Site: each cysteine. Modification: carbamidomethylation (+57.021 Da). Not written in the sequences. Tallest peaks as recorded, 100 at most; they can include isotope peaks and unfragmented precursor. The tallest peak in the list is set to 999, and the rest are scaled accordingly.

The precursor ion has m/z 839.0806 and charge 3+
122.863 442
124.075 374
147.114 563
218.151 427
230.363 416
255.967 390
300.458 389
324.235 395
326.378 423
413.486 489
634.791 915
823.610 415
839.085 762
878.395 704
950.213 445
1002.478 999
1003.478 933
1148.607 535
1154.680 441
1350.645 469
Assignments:
147.11 y1 +K
218.15 y2 +A
1148.61 y10
1002.48 b9
634.79 b11^2 +HE
878.40 b15^2
839.09 precursor^3
1003.48 b9 M+1
Peptide candidates:
#1 MAENDRTAIHEVMEQQTISIAK (90%)
PTMs: none; Theoretical neutral mass: 2514.2207 Da; Bonds covered: 6 of 21; Order not shown by the fragments: M1-I9, H10-E11, M13-Q15, Q16-I20

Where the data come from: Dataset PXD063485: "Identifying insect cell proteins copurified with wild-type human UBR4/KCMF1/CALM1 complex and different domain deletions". The material is from Trichoplusia ni. Conditions of this sample: strain: High Five cells; material: purified recombinant human UBR4/KCMF1/CALM1 complex with copurified insect proteins; extract: HisTrap affinity and size-exclusion purification. Proteins were cut into peptides with trypsin. The mass spectrometer used was Orbitrap Exploris 480, with HCD as the fragmentation method.